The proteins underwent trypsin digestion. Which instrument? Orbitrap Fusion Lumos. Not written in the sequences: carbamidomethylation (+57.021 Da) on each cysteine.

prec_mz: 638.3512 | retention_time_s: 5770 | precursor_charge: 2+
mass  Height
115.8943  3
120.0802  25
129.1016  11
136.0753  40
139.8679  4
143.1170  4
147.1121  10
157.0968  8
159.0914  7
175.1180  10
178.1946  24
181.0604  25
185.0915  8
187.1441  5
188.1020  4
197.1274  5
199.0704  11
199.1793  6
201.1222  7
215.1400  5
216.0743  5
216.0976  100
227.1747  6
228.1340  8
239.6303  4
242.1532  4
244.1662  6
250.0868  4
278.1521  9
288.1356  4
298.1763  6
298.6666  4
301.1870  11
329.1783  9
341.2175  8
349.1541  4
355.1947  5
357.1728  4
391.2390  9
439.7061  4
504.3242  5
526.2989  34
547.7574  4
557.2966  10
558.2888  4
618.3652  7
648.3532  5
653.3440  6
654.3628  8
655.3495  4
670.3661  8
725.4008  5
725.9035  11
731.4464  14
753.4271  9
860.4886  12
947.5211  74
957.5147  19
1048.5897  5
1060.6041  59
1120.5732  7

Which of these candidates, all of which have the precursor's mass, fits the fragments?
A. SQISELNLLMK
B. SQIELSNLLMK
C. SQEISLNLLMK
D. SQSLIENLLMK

It is A, SQISELNLLMK. Matched ions (b and y): 11 for A, 9 for B, 8 for C and 8 for D.

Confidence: 99%
Peak assignments: y1-18 129.1016 | y1 147.1121 | a2 188.1020 | b2-17 199.0704 | int(LL-28) 199.1793 | int(IS) 201.1222 | b2 216.0976 | int(LL) 227.1747 | int(LN) 228.1340 | y2 278.1521 | a3 301.1870 | b3 329.1783 | int(LNL) 341.2175 | int(ELN) 357.1728 | y3 391.2390 | y4 504.3242 | y5 618.3652 | y6 731.4464 | y7 860.4886 | y8 947.5211 | y9 1060.6041